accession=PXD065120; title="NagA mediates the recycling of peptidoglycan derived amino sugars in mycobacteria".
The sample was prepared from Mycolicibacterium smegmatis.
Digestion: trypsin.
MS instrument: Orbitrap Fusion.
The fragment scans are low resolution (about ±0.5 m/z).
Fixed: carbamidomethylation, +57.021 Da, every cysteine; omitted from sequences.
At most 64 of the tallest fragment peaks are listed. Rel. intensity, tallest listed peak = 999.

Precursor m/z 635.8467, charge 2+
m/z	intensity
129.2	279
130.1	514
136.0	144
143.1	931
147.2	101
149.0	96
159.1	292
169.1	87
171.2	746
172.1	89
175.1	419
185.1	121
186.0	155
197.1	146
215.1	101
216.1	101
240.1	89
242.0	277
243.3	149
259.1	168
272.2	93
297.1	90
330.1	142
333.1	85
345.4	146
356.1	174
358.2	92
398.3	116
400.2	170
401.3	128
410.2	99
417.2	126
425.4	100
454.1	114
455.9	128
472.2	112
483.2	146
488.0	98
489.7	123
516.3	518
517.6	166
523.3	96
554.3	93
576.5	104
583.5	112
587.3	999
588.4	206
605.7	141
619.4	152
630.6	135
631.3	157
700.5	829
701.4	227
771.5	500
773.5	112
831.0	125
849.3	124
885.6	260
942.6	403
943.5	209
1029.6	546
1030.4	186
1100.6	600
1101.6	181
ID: AVASGNAIAVQNR (99%)
Mods: none
Chemical formula: C52H91N19O18
Monoisotopic mass: 1269.6789 Da
Mass error: -0.1 ppm
Bonds covered: 10 of 12
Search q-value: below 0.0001
From protein: ATPase (MSMEG_3596, A0QYB1)
Organism: Mycolicibacterium smegmatis
Precursor neutral mass: 1269.679 Da
Peak identities:
129.2	279	?
130.1	514	?
136.0	144	?
143.1	931	a2
147.2	101	?
149.0	96	?
159.1	292	?
169.1	87	?
171.2	746	b2
172.1	89	?
175.1	419	y1
185.1	121	?
186.0	155	?
197.1	146	?
215.1	101	?
216.1	101	?
240.1	89	?
242.0	277	b3
243.3	149	?
259.1	168	?
272.2	93	y2-NH3
297.1	90	?
330.1	142	?
333.1	85	?
345.4	146	?
356.1	174	?
358.2	92	a5
398.3	116	?
400.2	170	y3-NH3
401.3	128	?
410.2	99	?
417.2	126	y3
425.4	100	?
454.1	114	?
455.9	128	?
472.2	112	a6 or y9²⁺
483.2	146	b6-NH3
488.0	98	?
489.7	123	?
516.3	518	y4
517.6	166	?
523.3	96	?
554.3	93	b7-NH3
576.5	104	?
583.5	112	?
587.3	999	y5
588.4	206	y5 isotope
605.7	141	?
619.4	152	?
630.6	135	?
631.3	157	?
700.5	829	y6
701.4	227	y6 isotope
771.5	500	y7
773.5	112	?
831.0	125	?
849.3	124	?
885.6	260	y8
942.6	403	y9
943.5	209	y9 isotope
1029.6	546	y10
1030.4	186	?
1100.6	600	y11
1101.6	181	y11 isotope